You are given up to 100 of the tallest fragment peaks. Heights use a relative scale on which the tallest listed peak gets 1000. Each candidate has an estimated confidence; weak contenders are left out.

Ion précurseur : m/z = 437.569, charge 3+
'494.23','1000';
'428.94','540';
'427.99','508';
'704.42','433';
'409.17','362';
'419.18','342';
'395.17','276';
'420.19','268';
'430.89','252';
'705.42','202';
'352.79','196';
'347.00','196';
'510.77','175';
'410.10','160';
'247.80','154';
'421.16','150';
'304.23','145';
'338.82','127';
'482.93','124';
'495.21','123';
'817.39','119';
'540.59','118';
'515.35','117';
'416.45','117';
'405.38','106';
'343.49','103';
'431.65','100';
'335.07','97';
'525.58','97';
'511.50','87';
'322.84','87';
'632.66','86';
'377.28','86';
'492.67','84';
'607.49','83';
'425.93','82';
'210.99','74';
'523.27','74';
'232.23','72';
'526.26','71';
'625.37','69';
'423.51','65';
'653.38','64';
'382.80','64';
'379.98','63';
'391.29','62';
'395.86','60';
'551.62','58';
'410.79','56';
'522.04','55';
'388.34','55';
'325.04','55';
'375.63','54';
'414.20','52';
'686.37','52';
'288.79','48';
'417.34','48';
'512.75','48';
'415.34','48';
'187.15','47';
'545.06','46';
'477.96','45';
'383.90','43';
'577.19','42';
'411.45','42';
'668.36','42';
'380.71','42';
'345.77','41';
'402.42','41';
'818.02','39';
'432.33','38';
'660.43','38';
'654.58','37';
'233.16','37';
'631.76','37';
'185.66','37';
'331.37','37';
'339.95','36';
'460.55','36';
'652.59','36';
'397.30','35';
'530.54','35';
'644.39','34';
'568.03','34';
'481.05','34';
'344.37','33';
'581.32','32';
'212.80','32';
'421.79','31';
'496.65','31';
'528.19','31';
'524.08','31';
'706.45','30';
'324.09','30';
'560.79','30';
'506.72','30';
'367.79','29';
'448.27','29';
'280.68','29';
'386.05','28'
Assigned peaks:
y4	494.23
b6	704.42
b7++	409.17
b6 13C	705.42
b6++	352.79
y3	347.00
y4++	247.80
y5++	304.23
b8++	482.93
y4 13C	495.21
b7	817.39
b9++	540.59
Leading candidate: M[Oxidation]LKPAFIFDGR
Probability correct: 80%
Other candidates: MLKP[Oxidation]AFIFDGR - 15%
Positional isomers that this scan does not fully resolve.
Neutral mass: 1309.685 Da

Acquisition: Sample: Homo sapiens. Experimental condition: strain: BT474; material: isolated integrin-associated adhesion complexes. MS/MS acquired on LTQ FT. Fragment masses are of low resolution, good to about 0.5 m/z.